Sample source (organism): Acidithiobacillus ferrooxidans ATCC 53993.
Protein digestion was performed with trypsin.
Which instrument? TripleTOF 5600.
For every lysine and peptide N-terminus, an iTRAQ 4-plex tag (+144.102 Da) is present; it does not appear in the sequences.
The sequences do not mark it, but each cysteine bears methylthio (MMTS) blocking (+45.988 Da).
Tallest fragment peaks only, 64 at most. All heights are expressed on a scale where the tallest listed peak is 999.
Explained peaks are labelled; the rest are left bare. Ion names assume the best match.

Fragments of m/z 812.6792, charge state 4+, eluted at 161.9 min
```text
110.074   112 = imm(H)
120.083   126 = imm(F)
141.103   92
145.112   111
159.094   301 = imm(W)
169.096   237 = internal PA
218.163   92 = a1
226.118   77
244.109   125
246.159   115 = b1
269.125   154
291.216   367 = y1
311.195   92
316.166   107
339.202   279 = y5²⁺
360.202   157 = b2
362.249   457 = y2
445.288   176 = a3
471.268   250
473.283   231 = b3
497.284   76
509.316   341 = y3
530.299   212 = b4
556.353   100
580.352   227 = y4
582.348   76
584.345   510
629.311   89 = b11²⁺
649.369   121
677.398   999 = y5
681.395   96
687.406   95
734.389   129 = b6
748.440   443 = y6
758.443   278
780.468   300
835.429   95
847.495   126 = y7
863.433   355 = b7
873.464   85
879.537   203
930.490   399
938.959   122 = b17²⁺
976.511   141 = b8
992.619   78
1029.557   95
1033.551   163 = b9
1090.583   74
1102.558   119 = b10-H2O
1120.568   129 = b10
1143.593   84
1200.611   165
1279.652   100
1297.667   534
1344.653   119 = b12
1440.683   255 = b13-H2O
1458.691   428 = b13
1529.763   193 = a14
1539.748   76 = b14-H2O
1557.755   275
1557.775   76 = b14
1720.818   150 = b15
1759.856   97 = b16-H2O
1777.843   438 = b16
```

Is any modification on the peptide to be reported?
No, none.

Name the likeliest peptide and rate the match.
TNLGFGEIGSHSNVYGVPAIGWVAPAFAK 99%

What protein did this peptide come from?
Membrane protein involved in aromatic hydrocarbon degradation (DN052_09065, A0A2W1K1Q1), residues 83 to 111.

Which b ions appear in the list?
b1, b2, b3, b4, b6, b7, b8, b9, b10, b11, b12, b13, b14, b15, b16 and b17.